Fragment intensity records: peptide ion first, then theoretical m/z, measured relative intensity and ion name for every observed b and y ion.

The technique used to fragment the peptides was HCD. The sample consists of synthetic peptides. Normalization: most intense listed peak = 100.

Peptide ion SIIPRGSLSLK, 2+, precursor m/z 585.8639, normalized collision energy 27
{147.113, 71.4} = y1
{201.123, 57.1} = b2
{260.197, 28.6} = y2
{429.264, 42.8} = y8^2
{485.806, 42.8} = y9^2
{824.499, 28.6} = b8
{857.520, 100.0} = y8
{911.531, 71.4} = b9
{970.604, 28.6} = y9
{1024.615, 85.7} = b10

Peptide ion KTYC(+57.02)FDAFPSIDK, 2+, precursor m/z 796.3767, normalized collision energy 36
{147.113, 23.0} = y1
{230.150, 7.0} = b2
{262.140, 53.0} = y2
{375.224, 13.0} = y3
{393.213, 2.0} = b3
{408.173, 1.0} = b6^2
{462.256, 17.0} = y4
{553.244, 2.0} = b4
{559.309, 100.0} = y5
{700.312, 5.0} = b5
{706.377, 18.0} = y6
{777.414, 13.0} = y7
{815.339, 11.0} = b6
{886.376, 17.0} = b7
{892.441, 10.0} = y8
{1033.445, 24.0} = b8
{1039.510, 14.0} = y9
{1199.540, 10.0} = y10
{1217.530, 2.0} = b10
{1362.604, 5.0} = y11
{1463.651, 3.0} = y12

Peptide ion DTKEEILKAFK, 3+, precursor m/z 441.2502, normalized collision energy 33
{147.113, 86.0} = y1
{183.113, 3.0} = y3^2
{217.082, 14.0} = b2
{247.160, 7.0} = y4^2
{294.181, 58.0} = y2
{302.135, 2.0} = b5^2
{303.702, 20.0} = y5^2
{345.177, 10.0} = b3
{360.244, 11.0} = y6^2
{365.218, 98.0} = y3
{424.766, 4.0} = y7^2
{474.219, 26.0} = b4
{489.287, 27.0} = y8^2
{493.313, 100.0} = y4
{514.785, 10.0} = b9^2
{553.334, 55.0} = y9^2
{603.262, 79.0} = b5
{603.858, 10.0} = y10^2
{606.397, 69.0} = y5
{716.346, 35.0} = b6
{719.481, 22.0} = y6
{829.430, 10.0} = b7
{848.524, 18.0} = y7
{977.567, 21.0} = y8

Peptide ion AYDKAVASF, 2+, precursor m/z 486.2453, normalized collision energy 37
{166.086, 100.0} = y1
{235.108, 21.0} = b2
{253.118, 42.0} = y2
{350.135, 6.0} = b3
{478.230, 13.0} = b4
{549.267, 21.0} = b5
{648.335, 11.0} = b6
{719.372, 9.0} = b7
{737.383, 5.0} = y7
{806.404, 2.0} = b8